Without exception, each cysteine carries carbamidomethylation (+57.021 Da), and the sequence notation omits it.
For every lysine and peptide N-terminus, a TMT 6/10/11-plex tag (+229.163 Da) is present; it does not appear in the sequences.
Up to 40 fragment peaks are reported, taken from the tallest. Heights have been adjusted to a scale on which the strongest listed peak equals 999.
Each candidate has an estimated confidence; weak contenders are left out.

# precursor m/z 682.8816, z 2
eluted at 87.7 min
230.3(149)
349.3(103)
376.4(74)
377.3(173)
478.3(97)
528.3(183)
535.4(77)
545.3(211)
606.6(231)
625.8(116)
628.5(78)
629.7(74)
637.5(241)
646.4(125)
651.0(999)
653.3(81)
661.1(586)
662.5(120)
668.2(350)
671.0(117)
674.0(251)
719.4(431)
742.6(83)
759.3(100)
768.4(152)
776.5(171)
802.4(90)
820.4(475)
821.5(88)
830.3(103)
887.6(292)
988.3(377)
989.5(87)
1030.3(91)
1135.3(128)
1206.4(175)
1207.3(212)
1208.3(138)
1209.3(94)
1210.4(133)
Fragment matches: 545.3 is y4, 646.4 is y5 +T, 759.3 is y6 +L, 830.3 is y7 +A, 887.6 is y8 +G, 988.3 is y9 +T, 377.3 is b1 +F, 478.3 is b2 +T, 535.4 is b3 +G, 606.6 is b4 +A, 719.4 is b5 +L, 820.4 is b6 +T, 528.3 is y4-NH3, 628.5 is y5-H2O, 802.4 is b6-H2O, 349.3 is a1, 674.0 is parent-H2O++, 821.5 is b6 13C
Hits:
1. FTGALTPLCR	confident
Elemental formula: C58[13C]4H102N15[15N]O16S | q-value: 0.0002 | From protein: Maestro heat-like repeat-containing protein family member 1 (MROH1, Q8NDA8) | Residues: 497-506 | Protein's organism: Homo sapiens

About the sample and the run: The sample under study is from Homo sapiens. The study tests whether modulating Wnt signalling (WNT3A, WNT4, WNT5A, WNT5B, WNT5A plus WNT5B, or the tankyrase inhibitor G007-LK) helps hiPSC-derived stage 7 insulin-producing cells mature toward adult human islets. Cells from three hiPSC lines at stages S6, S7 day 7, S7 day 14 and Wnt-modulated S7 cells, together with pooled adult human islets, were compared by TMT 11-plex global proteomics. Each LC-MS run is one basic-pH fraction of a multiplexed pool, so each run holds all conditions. Sample conditions: run type: fraction series; material: hiPSC-derived pancreatic endocrine cells and adult pancreatic islets (mixed in TMT pool); extract: basic pH reversed-phase peptide fraction. The digesting enzyme was trypsin. Data were collected with CID fragmentation on Orbitrap Fusion. Expect fragment mass errors of up to 0.5 m/z.